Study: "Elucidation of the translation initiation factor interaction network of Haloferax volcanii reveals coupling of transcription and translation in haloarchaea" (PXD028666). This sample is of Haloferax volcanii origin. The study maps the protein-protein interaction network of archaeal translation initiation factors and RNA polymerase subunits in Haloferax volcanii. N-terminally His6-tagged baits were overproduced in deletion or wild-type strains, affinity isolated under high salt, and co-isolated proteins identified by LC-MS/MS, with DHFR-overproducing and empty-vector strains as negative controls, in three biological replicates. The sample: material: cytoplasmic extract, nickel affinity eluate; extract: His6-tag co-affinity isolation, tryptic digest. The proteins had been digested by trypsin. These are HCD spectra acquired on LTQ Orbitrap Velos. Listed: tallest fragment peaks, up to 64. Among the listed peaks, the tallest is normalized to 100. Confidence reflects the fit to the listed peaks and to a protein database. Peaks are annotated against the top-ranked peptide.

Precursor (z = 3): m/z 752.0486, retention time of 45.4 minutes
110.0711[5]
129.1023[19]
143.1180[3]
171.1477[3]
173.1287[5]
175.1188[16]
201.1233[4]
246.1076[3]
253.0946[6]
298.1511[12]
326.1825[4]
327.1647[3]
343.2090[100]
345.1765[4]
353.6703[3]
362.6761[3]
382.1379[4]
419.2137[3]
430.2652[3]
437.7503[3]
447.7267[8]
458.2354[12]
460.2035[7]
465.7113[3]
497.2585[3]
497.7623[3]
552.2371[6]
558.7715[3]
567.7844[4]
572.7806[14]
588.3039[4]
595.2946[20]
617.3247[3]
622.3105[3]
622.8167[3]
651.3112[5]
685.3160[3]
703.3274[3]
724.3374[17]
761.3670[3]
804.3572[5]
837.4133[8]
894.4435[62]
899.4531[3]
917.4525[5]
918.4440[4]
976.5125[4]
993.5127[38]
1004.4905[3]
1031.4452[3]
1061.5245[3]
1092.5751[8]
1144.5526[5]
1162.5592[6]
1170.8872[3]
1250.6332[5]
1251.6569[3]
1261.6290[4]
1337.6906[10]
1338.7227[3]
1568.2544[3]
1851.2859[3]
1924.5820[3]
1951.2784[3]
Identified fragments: 110.0711 = immonium H | 173.1287 = internal IS-CO | 175.1188 = y1 | 201.1233 = internal IS | 246.1076 = internal SGT | 253.0946 = internal HD | 298.1511 = y5++ | 326.1825 = y3-NH3 | 327.1647 = b3-H2O | 343.2090 = y3 | 345.1765 = b3 | 353.6703 = y6-H2O++ | 362.6761 = y6++ | 382.1379 = internal EHD | 419.2137 = y7++ | 447.7267 = y8++ | 458.2354 = y4 | 460.2035 = b4 | 497.2585 = y9++ | 497.7623 = y9++ M+1 | 572.7806 = b11-H2O++ | 588.3039 = b5 | 595.2946 = y5 | 622.3105 = b12-H2O++ | 622.8167 = b12-H2O++ M+1 | 685.3160 = b6-H2O | 703.3274 = b6 | 724.3374 = y6 | 837.4133 = y7 | 894.4435 = y8 | 899.4531 = b8-H2O | 917.4525 = b8 | 993.5127 = y9 | 1004.4905 = b9 | 1092.5751 = y10 | 1144.5526 = b11-H2O | 1162.5592 = b11 | 1261.6290 = b12 | 1337.6906 = y13
First choice: KSEDKDTISGTVVGIEHDPAR - almost certain, 99%
PTMs: none
Calculated mass: 2253.1237 Da
Bond coverage: 15 of 20
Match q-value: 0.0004
Protein match: Large ribosomal subunit protein uL2 (rpl2, A0A558GB24)
Protein positions: 32-52
Taxon: Haloferax volcanii
Precursor neutral mass: 2253.124 Da
Order not fixed by the main ion series: K1-E3, T7-I8, G10-T11, P19-A20